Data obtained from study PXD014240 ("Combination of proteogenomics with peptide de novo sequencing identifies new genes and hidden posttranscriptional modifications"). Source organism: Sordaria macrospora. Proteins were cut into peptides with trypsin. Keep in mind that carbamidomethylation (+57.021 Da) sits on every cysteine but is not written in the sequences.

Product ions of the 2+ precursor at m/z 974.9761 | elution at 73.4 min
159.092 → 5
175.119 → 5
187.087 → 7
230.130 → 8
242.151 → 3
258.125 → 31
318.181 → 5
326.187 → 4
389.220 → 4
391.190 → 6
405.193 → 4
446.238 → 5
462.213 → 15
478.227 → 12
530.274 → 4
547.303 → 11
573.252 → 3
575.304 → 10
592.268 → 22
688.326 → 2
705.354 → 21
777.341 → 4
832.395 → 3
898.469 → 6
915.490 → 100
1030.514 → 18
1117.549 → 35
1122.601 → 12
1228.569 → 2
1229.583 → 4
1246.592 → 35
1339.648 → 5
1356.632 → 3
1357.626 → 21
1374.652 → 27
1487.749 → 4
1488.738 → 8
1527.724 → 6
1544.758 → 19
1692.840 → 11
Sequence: AWFGLQESDPILNSSER (near certain)
Monoisotopic mass: 1947.9327 Da
Specificity: one end was not made by the enzyme
Residues the ladder does not order: A1-W2, P10-I11, S15-E16
Fragment assignments:
| m/z | ion |
|---|---|
| 175.119 | y1+ |
| 391.190 | y3+ |
| 478.227 | y4+ |
| 592.268 | y5+ |
| 705.354 | y6+ |
| 915.490 | y8+ |
| 1030.514 | y9+ |
| 1117.549 | y10+ |
| 1246.592 | y11+ |
| 1374.652 | y12+ |
| 1487.749 | y13+ |
| 1544.758 | y14+ |
| 258.125 | b2+ |
| 405.193 | b3+ |
| 462.213 | b4+ |
| 575.304 | b5+ |
| 832.395 | b7+ |
| 688.326 | y6-NH3+ |
| 898.469 | y8-NH3+ |
| 1228.569 | y11-H2O+ |
| 1356.632 | y12-H2O+ |
| 1357.626 | y12-NH3+ |
| 1527.724 | y14-NH3+ |
| 230.130 | a2+ |
| 547.303 | a5+ |
| 242.151 | int. LQ |
| 318.181 | int. FGL |
| 446.238 | int. FGLQ |
| 159.092 | imm. W |